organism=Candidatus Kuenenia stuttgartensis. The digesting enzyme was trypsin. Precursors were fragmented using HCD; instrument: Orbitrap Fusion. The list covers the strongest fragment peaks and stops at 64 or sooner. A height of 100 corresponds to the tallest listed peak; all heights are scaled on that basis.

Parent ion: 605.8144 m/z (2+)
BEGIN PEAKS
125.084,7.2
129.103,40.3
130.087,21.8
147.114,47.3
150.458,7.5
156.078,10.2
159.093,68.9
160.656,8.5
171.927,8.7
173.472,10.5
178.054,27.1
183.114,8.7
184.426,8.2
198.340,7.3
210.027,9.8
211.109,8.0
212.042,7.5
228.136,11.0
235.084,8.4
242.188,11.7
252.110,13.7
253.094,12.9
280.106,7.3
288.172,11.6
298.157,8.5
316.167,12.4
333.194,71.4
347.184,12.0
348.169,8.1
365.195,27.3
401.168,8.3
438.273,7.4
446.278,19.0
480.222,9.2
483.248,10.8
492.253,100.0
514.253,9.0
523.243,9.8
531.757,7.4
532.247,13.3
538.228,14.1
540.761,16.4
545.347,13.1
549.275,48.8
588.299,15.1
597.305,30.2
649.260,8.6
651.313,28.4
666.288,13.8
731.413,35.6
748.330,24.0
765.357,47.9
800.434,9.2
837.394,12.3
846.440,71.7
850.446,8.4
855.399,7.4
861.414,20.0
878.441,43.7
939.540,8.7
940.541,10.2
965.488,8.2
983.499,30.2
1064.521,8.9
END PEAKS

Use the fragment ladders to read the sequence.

Precursor m/z = 605.8144, charge = 2+, neutral mass = 1209.614 Da.

Reading the y ions from the C-terminus, with water plus a proton (19.018) as the start:
y1 147.114: +128.096 = K
y2 333.194: +186.080 = W
y3 446.278: +113.084 = L/I
y4 545.347: +99.069 = V
y(n) 731.413: +186.066 = a gap consistent with W, or A + D, or E + G
y(n) 846.440: +115.027 = a mass that would fit D
y(n) 983.499: +137.059 = H
What is left from the last y ion to MH+: 227.12 = a gap consistent with A + R, or L/I + N, or Q + V

b series, N-terminal end first, starting from the mass of a proton (1.007):
b2 228.136: +227.129 = a gap consistent with A + R, or L/I + N, or Q + V
b3 365.195: +137.059 = H
b4 480.222: +115.027 = a mass that would fit D
b(n) 666.288: +186.066 = a gap consistent with W, or A + D, or E + G
b(n) 765.357: +99.069 = V
b(n) 878.441: +113.084 = L/I
b(n) 1064.521: +186.080 = W
From the last b ion to the whole peptide (MH+ - H2O): 128.09 = K

These singly charged ions give only part of the sequence: {227.129}H{115.027}{186.066}VLWK. Any L could be I.

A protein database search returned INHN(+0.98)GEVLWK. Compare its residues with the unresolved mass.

227.129 = IN (calculated 227.127)
115.027 = N(+0.98) (calculated 115.027)
186.066 = GE (calculated 186.064)
The whole peptide comes to 1209.614 Da, against 1209.614 measured.

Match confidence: 99%
Ion assignments:
492.253 → y8^2
846.440 → y7
333.194 → y2
159.093 → W immonium
549.275 → y9^2
765.357 → b7
147.114 → y1
878.441 → b8
129.103 → y1-H2O
731.413 → y6
597.305 → parent-NH3^2
983.499 → y8
365.195 → b3
748.330 → b7-NH3
130.087 → y1-NH3
861.414 → b8-NH3
446.278 → y3
540.761 → y9-NH3^2
666.288 → b6
252.110 → NH internal
545.347 → y4
253.094 → HN(+0.98) internal
316.167 → y2-NH3
347.184 → b3-H2O
228.136 → b2
483.248 → y8-H2O^2
480.222 → b4
1064.521 → b9
649.260 → b6-NH3
850.446 → a8
401.168 → N(+0.98)GEV internal
965.488 → y8-H2O
348.169 → b3-NH3
211.109 → b2-NH3